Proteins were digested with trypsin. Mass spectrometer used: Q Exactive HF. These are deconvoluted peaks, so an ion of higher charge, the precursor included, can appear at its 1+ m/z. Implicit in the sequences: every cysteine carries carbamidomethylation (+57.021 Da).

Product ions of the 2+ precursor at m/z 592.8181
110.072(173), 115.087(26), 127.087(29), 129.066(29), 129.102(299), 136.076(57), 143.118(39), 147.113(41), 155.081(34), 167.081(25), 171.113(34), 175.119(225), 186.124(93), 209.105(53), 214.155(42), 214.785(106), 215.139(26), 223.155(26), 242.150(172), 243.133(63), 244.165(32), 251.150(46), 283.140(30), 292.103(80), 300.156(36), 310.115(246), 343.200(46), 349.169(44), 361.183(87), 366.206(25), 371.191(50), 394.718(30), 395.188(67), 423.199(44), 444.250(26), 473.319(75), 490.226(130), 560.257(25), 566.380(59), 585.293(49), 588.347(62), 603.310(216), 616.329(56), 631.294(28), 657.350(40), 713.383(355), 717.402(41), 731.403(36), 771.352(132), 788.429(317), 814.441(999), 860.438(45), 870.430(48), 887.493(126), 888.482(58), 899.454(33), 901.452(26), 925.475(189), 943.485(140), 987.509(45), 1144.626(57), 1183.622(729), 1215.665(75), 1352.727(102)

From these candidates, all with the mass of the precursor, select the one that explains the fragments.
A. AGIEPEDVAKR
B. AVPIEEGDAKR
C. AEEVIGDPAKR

A. Match counts for b and y ions: 8 for A, 2 for B and 1 for C.

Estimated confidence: firm, 99%
Peaks accounted for: b2 = 129.066; y1 = 175.119; a3 = 214.155; b3 = 242.150; internal GIE = 300.156; a4 = 343.200; b4 = 371.191; y4 = 473.319; y5 = 588.347; y7 = 814.441; y8-H2O = 925.475; y8 = 943.485